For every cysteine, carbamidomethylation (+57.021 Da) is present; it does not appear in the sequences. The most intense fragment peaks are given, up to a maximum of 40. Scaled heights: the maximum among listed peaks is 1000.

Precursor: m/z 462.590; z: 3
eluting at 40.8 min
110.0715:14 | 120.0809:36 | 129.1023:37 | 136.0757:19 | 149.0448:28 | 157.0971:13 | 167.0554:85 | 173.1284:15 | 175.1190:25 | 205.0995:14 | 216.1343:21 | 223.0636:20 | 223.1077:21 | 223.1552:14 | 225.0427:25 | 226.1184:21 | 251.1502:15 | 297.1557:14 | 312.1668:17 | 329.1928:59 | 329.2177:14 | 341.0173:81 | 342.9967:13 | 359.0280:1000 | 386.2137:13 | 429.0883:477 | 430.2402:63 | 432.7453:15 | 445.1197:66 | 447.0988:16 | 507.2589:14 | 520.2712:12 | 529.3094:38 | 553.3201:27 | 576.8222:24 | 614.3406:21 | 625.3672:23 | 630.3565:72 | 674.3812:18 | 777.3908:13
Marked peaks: y6 at 630.3565; y4 at 430.2402; y3 at 329.1928; y5 at 529.3094; y1 at 175.1190; b6 at 625.3672; b2 at 216.1343; y3-NH3 at 312.1668; b3 at 329.2177; y10-H2O 2+ at 520.2712
Likeliest peptide: SKLPQAMTVTPGR (0.90)
Monoisotopic mass: 1384.7497 Da
Intensity explained: 14%
Bonds covered: 8 of 12
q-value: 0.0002
Protein: ATP phosphoribosyltransferase (A0A0F7SEB5)
Protein positions: 265-277
Neutral mass: 1384.748 Da

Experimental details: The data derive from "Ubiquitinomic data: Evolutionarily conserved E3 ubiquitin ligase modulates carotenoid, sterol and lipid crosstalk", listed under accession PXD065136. The sample comes from Phaffia rhodozyma. Sample details: strain: CBS 6938; genotype: wild type; material: cells; time: 12 h culture; extract: K-ε-GG ubiquitin remnant peptide enrichment. Digestion was done with trypsin. The peptide ions were fragmented by HCD; the mass spectrometer was Q Exactive HF-X.